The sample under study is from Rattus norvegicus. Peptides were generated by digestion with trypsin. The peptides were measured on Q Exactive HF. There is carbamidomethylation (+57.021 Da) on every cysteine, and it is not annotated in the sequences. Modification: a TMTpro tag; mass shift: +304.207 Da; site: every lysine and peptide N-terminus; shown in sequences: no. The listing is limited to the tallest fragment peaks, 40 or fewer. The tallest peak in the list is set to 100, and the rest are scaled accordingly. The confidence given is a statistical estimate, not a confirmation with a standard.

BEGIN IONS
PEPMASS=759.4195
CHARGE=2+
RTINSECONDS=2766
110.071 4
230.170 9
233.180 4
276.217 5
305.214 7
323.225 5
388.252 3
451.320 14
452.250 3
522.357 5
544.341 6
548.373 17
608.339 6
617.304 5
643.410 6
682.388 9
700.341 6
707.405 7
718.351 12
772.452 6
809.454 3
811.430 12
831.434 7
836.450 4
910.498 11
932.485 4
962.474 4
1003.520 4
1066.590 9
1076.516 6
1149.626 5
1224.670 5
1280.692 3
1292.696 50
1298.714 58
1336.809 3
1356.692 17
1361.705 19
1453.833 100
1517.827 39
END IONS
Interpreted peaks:
- cleaved tag, 305.214
- y1+, 451.320
- b1+, 452.250
- y2+, 522.357
- b3-CH4SO+, 544.341
- b3+, 608.339
- b4-CH4SO+, 643.410
- y3+, 682.388
- b4+, 707.405
- b5-CH4SO+, 772.452
- y4+, 811.430
- b5+, 836.450
- y5+, 910.498
- b6-CH4SO+, 932.485
- b7-CH4SO+, 1003.520
- y7+, 1066.590
- precursor+, 1517.827
First choice: M[+15.9949]GVVECAK
Confidence in the match: firm
PTMs: oxidation on M1
Chemical formula: C52[13C]14H114N12[15N]4O19S2
Calculated monoisotopic mass: 1516.8239 Da
Mass error: +0.4 ppm
Bonds covered: 6 of 7
From protein: Proliferation-associated protein 2G4 (Pa2g4, Q6AYD3)
Residues the ladder does not order: G2-V3